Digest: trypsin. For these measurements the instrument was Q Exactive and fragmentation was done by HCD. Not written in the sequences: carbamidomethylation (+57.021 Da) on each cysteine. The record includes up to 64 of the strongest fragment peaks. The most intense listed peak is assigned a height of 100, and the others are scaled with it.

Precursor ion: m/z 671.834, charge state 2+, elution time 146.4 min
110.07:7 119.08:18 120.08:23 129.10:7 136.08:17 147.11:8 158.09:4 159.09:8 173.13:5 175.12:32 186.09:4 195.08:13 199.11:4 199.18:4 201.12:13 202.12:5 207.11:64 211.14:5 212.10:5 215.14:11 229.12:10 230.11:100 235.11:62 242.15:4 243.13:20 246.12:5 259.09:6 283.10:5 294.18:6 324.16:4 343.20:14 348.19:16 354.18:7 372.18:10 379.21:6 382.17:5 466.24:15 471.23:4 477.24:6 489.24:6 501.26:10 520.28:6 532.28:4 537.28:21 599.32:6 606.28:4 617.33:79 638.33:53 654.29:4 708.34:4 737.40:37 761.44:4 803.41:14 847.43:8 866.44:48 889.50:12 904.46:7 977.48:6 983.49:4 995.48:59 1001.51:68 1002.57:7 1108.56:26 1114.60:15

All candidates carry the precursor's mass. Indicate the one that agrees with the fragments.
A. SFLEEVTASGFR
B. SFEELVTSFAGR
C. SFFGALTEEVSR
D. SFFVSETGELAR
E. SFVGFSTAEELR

A.

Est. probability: 0.99
Peaks accounted for: 175.12 y1 +R, 379.21 y3 +GF, 466.24 y4 +S, 537.28 y5 +A, 638.33 y6 +T, 737.40 y7 +V, 866.44 y8 +E, 995.48 y9 +E, 1108.56 y10 +L, 235.11 b2 +SF, 348.19 b3 +L, 477.24 b4 +E, 606.28 b5 +E, 158.09 y1-17, 977.48 y9-18, 489.24 y9-18^2, 207.11 a2, 173.13 internal VT-28, 201.12 internal VT, 215.14 internal LE-28, 229.12 internal EV, 243.13 internal LE, 259.09 internal EE, 372.18 internal LEE, 120.08 Imm-F